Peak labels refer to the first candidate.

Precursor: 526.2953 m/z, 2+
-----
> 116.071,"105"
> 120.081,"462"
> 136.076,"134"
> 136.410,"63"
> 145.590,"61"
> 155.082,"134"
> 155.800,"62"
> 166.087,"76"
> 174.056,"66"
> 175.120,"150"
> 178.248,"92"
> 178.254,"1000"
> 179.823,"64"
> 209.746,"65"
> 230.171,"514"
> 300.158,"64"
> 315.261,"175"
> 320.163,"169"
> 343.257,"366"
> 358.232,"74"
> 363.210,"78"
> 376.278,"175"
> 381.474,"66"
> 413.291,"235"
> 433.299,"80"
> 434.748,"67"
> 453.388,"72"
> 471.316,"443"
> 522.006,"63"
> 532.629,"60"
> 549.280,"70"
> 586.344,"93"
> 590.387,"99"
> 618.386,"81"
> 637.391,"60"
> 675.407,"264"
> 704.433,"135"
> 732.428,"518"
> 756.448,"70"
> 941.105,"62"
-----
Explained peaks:
| m/z | ion |
|---|---|
| 166.087 | y1 +F |
| 320.163 | y3 +PG |
| 343.257 | b1 +[TMT6plex]-L |
| 471.316 | b2 +Q |
| 618.386 | b3 +F |
| 675.407 | b4 +G |
| 732.428 | b5 +G |
| 315.261 | a1 |
| 590.387 | a3 |
| 704.433 | a5 |
| 120.081 | Imm-F |
| 230.171 | whole tag |
Leading candidate: [TMT6plex]-LQFGGPGF (high, 98%)
Modified residues: a TMT 6/10/11-plex tag on the N-terminus; Intensity explained: 49%; Protein match: YggT family protein (Dhaf_4045, B8FT39); Order not shown by the fragments: P6-G7

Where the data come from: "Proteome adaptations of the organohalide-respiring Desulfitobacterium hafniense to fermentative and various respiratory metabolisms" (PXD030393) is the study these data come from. The specimen is from Desulfitobacterium hafniense DCB-2. The enzyme used for digestion was trypsin. The peptide ions were fragmented by HCD; the mass spectrometer was Orbitrap Fusion Lumos.